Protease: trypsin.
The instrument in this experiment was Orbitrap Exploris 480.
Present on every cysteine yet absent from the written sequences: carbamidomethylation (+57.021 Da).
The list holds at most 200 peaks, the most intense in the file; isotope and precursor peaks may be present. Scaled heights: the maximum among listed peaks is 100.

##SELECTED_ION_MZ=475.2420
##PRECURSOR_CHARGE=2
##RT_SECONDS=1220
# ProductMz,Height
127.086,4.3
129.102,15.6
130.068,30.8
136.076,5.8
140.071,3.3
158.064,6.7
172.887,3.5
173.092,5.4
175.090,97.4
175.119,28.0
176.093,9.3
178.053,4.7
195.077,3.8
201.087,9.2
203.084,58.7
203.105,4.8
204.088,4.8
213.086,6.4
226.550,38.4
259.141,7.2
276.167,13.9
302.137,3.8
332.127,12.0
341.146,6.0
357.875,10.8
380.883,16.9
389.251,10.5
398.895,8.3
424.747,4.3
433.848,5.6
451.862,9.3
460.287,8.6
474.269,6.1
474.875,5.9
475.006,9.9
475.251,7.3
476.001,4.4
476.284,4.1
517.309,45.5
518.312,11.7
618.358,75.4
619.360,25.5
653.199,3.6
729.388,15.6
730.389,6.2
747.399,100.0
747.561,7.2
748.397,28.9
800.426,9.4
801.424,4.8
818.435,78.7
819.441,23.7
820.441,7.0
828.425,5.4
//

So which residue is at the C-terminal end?
Arginine [R].

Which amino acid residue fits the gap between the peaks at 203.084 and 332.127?
The gap comes to 129.043. The residue that fits is glutamate (E), residue mass 129.043.

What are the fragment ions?
y1 (175.119), y2 (276.167), y3 (389.251), y4 (460.287), y5 (517.309), y6 (618.358), y7 (747.399), y8 (818.435), b2 (203.084), b3 (332.127), y2-NH3 (259.141), y7-H2O (729.388), y8-H2O (800.426), a2 (175.090), internal-AE-CO (173.092), internal-AE (201.087), internal-AET (302.137), a2 13C (176.093), b2 13C (204.088), y5 13C (518.312), y6 13C (619.360), y7-H2O 13C (730.389), y7 13C (748.397), y8-H2O 13C (801.424), y8 13C (819.441), y8 13C2 (820.441)

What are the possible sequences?
MAETGALTR
Match probability: 0.99
Alternatives: none

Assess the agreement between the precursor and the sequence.
The mass error is -0.4 ppm, as the calculated m/z is 475.2422.

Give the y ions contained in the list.
y1, y2, y3, y4, y5, y6, y7 and y8.